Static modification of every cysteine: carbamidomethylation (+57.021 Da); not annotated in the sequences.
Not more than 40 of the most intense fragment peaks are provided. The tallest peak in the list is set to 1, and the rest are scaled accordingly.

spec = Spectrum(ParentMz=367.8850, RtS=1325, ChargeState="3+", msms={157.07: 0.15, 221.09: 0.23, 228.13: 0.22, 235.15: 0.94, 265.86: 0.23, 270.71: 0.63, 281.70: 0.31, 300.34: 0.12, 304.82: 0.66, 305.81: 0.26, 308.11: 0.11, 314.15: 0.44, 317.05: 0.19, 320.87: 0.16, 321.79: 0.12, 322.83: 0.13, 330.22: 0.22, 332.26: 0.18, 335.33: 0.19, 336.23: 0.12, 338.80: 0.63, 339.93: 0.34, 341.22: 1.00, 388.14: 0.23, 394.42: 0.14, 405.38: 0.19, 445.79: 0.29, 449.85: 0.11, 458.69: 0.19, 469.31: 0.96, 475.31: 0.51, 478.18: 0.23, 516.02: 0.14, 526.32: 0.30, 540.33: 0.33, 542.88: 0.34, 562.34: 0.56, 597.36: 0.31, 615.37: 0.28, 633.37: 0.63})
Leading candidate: RAIQASSIQK (confidence 0.99)
Mods: none; Molecular formula: C46H84N16O15; Mass error: +2.7 ppm; Bonds covered: 7 of 9; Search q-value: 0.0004; Source protein: DUF1410 domain-containing protein (mhp446, Q600K9); Location: 1901-1910; Precursor neutral mass: 1100.633 Da; Order taken from the database: R1-A2, I8-Q9
Matched peaks: 388.14 [y3], 475.31 [y4], 562.34 [y5], 281.70 [y5²⁺], 633.37 [y6], 317.05 [y6²⁺], 228.13 [b2], 341.22 [b3], 469.31 [b4], 235.15 [b4²⁺], 540.33 [b5], 270.71 [b5²⁺], 314.15 [b6²⁺], 478.18 [b9²⁺], 615.37 [y6-H2O], 405.38 [b8-H2O²⁺]

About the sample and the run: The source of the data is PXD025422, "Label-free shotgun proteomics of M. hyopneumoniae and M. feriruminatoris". The study covers Mesomycoplasma hyopneumoniae 232 and Mycoplasma feriruminatoris. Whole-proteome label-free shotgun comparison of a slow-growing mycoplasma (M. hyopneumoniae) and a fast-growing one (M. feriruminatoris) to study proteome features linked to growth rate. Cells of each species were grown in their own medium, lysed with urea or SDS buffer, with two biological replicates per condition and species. Sample conditions: strain: 232; material: cells; medium: Hayflick medium without glucose with 0.5% sodium pyruvate; time: 48 h growth. Proteins were cut into peptides with trypsin. Measured on LTQ Orbitrap Velos (CID). Low-resolution MS/MS; allow 0.5 m/z on fragment masses.